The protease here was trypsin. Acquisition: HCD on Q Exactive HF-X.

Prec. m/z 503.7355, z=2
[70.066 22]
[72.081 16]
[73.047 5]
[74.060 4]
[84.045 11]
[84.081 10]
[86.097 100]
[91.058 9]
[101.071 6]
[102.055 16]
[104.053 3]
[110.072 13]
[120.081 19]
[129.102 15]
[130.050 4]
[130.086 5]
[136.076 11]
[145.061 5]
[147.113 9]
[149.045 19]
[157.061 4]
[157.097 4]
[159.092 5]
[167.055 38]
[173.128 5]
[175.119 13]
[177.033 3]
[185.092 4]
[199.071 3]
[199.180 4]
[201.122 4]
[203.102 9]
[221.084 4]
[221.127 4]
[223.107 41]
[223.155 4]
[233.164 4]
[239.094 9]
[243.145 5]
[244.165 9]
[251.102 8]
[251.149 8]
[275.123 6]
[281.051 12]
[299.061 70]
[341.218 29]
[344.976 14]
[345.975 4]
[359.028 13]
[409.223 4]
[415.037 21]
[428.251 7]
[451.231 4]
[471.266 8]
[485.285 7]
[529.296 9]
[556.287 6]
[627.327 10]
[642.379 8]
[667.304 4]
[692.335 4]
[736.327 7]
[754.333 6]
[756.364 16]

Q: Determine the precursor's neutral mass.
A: (m/z − 1.00728) × 2 = 1005.456 Da.

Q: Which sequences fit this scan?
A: SYEAFYAR [99%]

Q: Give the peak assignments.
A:
y1	175.119
y3	409.223
y4	556.287
y5	627.327
y6	756.364
b2	251.102
a2	223.107
imm. E-H2O	84.045
imm. E	102.055
imm. F	120.081
imm. Y	136.076
Likely also present: HLAESESLLTSPPK (3+, m/z 503.60): y1 147.113, y2 244.165, b2 251.149, y3 341.218, y4 428.251, b4 451.231, y5 529.296, y6 642.379, b6 667.304, b7 754.333